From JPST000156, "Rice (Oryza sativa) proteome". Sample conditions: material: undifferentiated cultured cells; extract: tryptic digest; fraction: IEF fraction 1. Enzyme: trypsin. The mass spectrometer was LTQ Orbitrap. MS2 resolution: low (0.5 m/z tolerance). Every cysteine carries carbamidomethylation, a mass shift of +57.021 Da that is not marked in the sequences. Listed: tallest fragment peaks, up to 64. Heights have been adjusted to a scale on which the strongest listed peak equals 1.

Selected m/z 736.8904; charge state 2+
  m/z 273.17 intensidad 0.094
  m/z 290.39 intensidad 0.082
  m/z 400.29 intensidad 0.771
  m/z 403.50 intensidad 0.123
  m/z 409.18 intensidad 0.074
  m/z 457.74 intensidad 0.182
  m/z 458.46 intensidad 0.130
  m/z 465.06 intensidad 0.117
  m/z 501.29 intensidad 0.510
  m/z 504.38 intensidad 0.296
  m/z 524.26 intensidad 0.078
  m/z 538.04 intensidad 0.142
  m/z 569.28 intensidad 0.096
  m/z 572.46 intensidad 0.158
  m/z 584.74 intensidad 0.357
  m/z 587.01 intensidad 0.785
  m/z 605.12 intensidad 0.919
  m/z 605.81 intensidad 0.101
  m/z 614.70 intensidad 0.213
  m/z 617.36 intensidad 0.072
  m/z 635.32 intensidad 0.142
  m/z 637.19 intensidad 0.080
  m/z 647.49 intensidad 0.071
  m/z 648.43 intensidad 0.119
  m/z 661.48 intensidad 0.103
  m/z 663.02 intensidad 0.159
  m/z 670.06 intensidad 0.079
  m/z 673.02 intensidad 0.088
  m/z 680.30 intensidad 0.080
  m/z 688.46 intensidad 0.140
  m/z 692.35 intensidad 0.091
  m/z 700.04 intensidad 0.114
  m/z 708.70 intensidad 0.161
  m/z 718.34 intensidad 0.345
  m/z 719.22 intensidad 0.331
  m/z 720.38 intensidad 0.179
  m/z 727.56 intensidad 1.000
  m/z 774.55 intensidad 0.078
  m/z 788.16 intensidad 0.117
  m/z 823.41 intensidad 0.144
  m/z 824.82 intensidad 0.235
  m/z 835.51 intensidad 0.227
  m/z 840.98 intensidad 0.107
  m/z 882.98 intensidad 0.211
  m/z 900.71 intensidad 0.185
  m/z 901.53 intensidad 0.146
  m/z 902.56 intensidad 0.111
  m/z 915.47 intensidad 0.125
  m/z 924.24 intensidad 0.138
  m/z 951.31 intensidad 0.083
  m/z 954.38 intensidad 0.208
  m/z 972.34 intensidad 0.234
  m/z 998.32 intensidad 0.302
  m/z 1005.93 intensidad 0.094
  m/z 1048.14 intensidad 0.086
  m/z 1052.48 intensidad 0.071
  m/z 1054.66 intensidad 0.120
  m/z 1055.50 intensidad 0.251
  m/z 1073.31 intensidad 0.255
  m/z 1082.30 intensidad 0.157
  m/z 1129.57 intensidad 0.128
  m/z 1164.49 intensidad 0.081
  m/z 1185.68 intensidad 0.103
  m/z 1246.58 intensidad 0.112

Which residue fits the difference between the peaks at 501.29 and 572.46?
The separation is 71.17, consistent with alanine (A) at residue mass 71.04.

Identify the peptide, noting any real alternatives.
LLSLMDDLATPAGR
Certainty: confident
Other possibilities: none in contention

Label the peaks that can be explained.
727.56 parent-H2O^2+
400.29 y4
501.29 y5
1055.50 b10-H2O
972.34 b9
954.38 b9-H2O
572.46 y6
458.46 y9^2+
915.47 y9
1246.58 y12
409.18 b4-H2O

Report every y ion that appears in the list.
y4, y5, y6, y9 and y12.

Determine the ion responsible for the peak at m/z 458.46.
The ion y9^2+ gives the peak at m/z 458.46; it corresponds to the last 9 residues (DDLATPAGR), charge 2+.

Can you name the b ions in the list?
b9.

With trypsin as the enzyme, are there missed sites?
None were missed.